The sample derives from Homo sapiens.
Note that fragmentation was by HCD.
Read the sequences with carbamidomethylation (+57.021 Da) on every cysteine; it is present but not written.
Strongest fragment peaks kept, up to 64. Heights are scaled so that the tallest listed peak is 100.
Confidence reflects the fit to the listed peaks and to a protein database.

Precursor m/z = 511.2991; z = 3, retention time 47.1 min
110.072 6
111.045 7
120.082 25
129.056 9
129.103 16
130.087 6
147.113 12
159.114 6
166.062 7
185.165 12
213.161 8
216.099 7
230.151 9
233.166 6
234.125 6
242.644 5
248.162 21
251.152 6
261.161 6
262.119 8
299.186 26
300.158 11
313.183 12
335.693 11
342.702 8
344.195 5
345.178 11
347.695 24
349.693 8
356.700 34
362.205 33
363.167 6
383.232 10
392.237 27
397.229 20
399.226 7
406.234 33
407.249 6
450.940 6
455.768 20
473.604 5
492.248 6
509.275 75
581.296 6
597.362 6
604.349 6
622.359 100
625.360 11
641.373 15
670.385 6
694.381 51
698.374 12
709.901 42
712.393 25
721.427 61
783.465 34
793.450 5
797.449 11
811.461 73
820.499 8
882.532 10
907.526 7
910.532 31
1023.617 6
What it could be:
#1 LHRAFSVVLFNTK: 99%
Modifications: none
Elemental formula: C72H114N20O17
Calculated monoisotopic mass: 1530.8671 Da
Mass error: +5.5 ppm
Share of listed intensity explained: 84%
Bond coverage: 11 of 12
Source protein: Isopentenyl-diphosphate delta-isomerase 2 (IDI2, Q9BXS1)
Residues: 50-62
Protein's organism: Homo sapiens
Annotated peaks: 147.113 y1, 248.162 y2, 362.205 y3, 509.275 y4, 622.359 y5, 721.427 y6, 820.499 y7, 907.526 y8, 641.373 y11^2, 709.901 y12^2, 473.604 y12^3, 251.152 b2, 407.249 b3, 625.360 b5, 313.183 b5^2, 712.393 b6, 356.700 b6^2, 811.461 b7, 406.234 b7^2, 910.532 b8, 455.768 b8^2, 1023.617 b9, 129.103 y1-18, 130.087 y1-17, 230.151 y2-18, 344.195 y3-18, 345.178 y3-17, 492.248 y4-17, 604.349 y5-18, 694.381 b6-18, 347.695 b6-18^2, 793.450 b7-18, 397.229 b7-18^2, 597.362 a5, 783.465 a7, 882.532 a8, 185.165 internal-VL-28, 213.161 internal-VL, 216.099 internal-NT, 233.166 internal-LF-28, 234.125 internal-FN-28, 261.161 internal-LF, 262.119 internal-FN, 363.167 internal-FNT, 110.072 imm. H, 120.082 imm. F